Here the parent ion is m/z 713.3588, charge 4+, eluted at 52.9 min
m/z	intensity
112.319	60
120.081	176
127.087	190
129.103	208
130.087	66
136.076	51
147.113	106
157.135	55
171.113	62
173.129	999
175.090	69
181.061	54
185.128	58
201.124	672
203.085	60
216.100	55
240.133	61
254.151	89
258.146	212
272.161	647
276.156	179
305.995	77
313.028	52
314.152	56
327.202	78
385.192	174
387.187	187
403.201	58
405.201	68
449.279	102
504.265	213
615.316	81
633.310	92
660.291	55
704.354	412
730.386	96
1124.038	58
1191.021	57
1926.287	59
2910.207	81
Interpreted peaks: y_1-H2O+ = 129.10; y_1-NH3+ = 130.09; y_1+ = 147.11; internal LA-CO = 157.14; internal LG = 171.11; a_2+ = 173.13; internal AM-CO = 175.09; internal LA = 185.13; b_2+ = 201.12; internal AM = 203.09; internal SQ = 216.10; b_3-H2O+ = 254.15; y_2-H2O+ = 258.15; b_3+ = 272.16; y_2+ = 276.16; b_4-H2O+ = 385.19; y_3-H2O+ = 387.19; b_4+ = 403.20; y_3+ = 405.20; y_4+ = 504.27; y_5+ = 633.31; y_6+ = 704.35; y_13++ = 730.39
Hits: {"SLAMLGSSEDN[Deamidated]TALSRALSQLAEVEEK": "70%", "SLAMLGSSEDNTALSRALSQLAEVEEK at M+1": "15%", "SLAMLGSSEDNTALSRALSQ[Deamidated]LAEVEEK": "5%"}
From protein: Sorting nexin-1 (SNX1, Q13596)
Residues: 350-376
Organism: Homo sapiens
Measured neutral mass: 2849.406 Da

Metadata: The origin of the sample is Homo sapiens. For digestion, trypsin was used. The data were collected using HCD fragmentation.